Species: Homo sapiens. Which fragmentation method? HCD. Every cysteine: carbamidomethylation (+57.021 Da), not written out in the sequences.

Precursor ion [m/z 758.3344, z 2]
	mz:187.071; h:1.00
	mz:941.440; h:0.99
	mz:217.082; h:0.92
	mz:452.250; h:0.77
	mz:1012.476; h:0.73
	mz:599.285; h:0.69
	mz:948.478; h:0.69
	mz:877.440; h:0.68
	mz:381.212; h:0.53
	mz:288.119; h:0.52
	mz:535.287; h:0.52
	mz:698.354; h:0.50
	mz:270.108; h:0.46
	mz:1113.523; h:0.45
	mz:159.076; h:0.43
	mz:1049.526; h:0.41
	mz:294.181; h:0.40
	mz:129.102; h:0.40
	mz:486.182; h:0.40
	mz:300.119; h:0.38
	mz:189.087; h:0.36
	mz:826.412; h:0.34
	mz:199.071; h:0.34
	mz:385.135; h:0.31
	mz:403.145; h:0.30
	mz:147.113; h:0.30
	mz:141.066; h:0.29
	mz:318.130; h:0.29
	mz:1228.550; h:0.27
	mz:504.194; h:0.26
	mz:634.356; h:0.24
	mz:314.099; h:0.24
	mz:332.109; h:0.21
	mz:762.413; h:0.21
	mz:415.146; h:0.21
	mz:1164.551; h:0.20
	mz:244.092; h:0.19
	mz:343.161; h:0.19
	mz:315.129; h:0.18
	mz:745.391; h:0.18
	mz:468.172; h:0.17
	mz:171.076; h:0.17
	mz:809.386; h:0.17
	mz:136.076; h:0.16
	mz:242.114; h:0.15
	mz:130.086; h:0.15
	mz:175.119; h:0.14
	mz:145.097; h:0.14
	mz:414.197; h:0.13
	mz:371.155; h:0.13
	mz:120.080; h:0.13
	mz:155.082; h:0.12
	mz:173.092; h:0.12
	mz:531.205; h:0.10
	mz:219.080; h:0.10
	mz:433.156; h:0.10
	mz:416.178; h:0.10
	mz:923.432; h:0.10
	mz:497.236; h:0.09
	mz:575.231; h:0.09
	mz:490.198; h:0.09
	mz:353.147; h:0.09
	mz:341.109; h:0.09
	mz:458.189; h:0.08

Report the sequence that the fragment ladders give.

The precursor ion at m/z 758.3344 carries charge 2+, so its neutral mass is 1514.654 Da.

y ladder, read from the C-terminal end, beginning with water plus a proton (19.018):
y1 147.113: +128.095 = K
y2 294.181: +147.068 = F
y3 381.212: +87.031 = S
y4 452.250: +71.038 = A
y5 599.285: +147.035 = M(+15.99)
y6 698.354: +99.069 = V
y7 826.412: +128.058 = Q
y8 941.440: +115.028 = D
y9 1012.476: +71.036 = A
y10 1113.523: +101.047 = T
y11 1228.550: +115.027 = D
From the last y ion to the whole peptide (MH+): 287.11 = perhaps T + W (order unknown)

b series, N-terminal residue first, counted from a proton (1.007):
b? 187.071: +186.064 = perhaps W, or A + D, or E + G (order unknown)
b? 288.119: +101.048 = T
b? 403.145: +115.026 = D
b? 504.194: +101.049 = T
b? 575.231: +71.037 = A

Combined: {186.064}TDTADQVM[Oxidation]ASFK. These steps give only the mass of each gap.

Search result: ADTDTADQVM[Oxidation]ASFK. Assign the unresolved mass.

186.064 = AD (calculated 186.064)
Peptide mass: 1514.656 Da (calculated).

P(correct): 0.99
Peak identities: {"b2": 187.071, "y8": 941.440, "DT internal": 217.082, "y4": 452.250, "y9": 1012.476, "y5": 599.285, "y9-CH4SO": 948.478, "y8-CH4SO": 877.440, "y3": 381.212, "b3": 288.119, "y5-CH4SO": 535.287, "y6": 698.354, "b3-H2O": 270.108, "y10": 1113.523, "a2": 159.076, "y10-CH4SO": 1049.526, "y2": 294.181, "y1-H2O": 129.102, "b5-H2O": 486.182, "TDT-H2O internal": 300.119, "DT-CO internal": 189.087, "y7": 826.412, "DT-H2O internal": 199.071, "b4-H2O": 385.135, "b4": 403.145, "y1": 147.113, "TDT internal": 318.130, "y11": 1228.550, "b5": 504.194, "y6-CH4SO": 634.356, "DTD-H2O internal": 314.099, "DTD internal": 332.109, "y7-CH4SO": 762.413, "y11-CH4SO": 1164.551, "DQ internal": 244.092, "DQV internal": 343.161, "ADQ internal": 315.129, "y7-NH3": 809.386, "y1-NH3": 130.086, "TA-CO internal": 145.097, "ADQV internal": 414.197, "F immonium": 120.080, "TA-H2O internal": 155.082, "TA internal": 173.092, "M[Oxidation]A internal": 219.080, "DTDT internal": 433.156, "TADQ internal": 416.178, "y8-H2O": 923.432, "b6": 575.231, "DQVM[Oxidation] internal": 490.198}